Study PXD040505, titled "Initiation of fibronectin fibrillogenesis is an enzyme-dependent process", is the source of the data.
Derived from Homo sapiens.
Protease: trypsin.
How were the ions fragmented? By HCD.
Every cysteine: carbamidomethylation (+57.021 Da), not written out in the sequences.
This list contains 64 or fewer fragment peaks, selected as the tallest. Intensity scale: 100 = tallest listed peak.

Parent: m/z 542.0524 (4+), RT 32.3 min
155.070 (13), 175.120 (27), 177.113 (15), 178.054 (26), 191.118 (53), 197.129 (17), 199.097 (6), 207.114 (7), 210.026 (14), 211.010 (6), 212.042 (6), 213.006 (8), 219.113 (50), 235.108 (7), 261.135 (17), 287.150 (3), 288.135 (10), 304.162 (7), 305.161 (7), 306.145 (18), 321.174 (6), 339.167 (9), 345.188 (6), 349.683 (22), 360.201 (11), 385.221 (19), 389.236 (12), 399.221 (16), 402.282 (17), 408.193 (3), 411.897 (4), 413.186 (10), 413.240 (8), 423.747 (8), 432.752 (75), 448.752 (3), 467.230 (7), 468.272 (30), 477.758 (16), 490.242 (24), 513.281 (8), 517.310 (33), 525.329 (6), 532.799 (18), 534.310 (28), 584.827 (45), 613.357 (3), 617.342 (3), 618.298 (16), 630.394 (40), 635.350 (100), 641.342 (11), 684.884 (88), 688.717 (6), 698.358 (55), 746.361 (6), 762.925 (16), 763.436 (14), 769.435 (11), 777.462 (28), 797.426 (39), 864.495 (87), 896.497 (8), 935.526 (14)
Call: TSRPAQGVVTTLENVSPPRR
Reliability: secure, 99%
Chemical formula: C91H157N31O30; Theoretical neutral mass: 2164.1713 Da; Matched intensity: 40%; Cleavages seen: 13 of 19; Protein match: Fibronectin (FN1, P02751); Location: 1891-1910; Specificity: one end was not made by the enzyme
Peaks accounted for: y1+ 175.120; b6++ 321.174; b3+ 345.188; b7++ 349.683; b8++ 399.221; y7++ 413.240; b9++ 448.752; y8++ 477.758; b5+ 513.281; y4+ 525.329; y9++ 534.310; y10++ 584.827; y11++ 635.350; b6+ 641.342; y12++ 684.884; y19+++ 688.717; b7+ 698.358; y14++ 762.925; a8+ 769.435; b8+ 797.426; b9+ 896.497